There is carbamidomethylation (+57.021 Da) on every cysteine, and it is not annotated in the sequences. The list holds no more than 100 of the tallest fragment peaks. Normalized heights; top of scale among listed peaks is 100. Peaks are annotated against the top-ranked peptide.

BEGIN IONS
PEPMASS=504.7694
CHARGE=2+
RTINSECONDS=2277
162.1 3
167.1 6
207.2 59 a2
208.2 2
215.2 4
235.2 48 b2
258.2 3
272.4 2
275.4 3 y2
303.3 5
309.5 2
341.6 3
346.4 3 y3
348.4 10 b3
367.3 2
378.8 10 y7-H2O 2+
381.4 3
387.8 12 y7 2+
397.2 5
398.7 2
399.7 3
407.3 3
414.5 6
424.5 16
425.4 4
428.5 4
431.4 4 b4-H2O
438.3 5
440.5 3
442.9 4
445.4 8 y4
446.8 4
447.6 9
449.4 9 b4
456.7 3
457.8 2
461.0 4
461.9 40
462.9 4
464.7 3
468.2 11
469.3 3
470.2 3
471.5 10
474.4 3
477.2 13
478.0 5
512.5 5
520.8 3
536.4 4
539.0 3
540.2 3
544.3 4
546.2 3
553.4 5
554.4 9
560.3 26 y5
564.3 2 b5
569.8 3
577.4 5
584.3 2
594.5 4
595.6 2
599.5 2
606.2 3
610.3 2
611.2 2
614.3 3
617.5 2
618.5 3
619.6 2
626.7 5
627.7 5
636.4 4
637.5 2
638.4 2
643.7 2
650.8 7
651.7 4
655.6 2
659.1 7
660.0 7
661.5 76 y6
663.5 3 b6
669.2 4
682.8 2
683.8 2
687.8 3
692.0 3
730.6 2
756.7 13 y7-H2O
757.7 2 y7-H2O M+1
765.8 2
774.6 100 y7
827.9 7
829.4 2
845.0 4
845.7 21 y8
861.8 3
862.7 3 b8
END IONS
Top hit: YALTDVAQK
Reliability: high
Could also be: none
Mods: none
Chemical formula: C45H73N11O15
Theoretical neutral mass: 1007.5288 Da
Error: -4.5 ppm
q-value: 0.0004
Species: Drosophila melanogaster

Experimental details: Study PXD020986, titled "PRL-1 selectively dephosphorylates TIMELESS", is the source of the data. The sample was prepared from Drosophila melanogaster. Sample conditions: strain: S2; material: cells, immunoprecipitated gel band. Proteins were digested with trypsin. Acquisition: CID on LTQ Orbitrap Elite. Fragment tolerance: 0.5 m/z.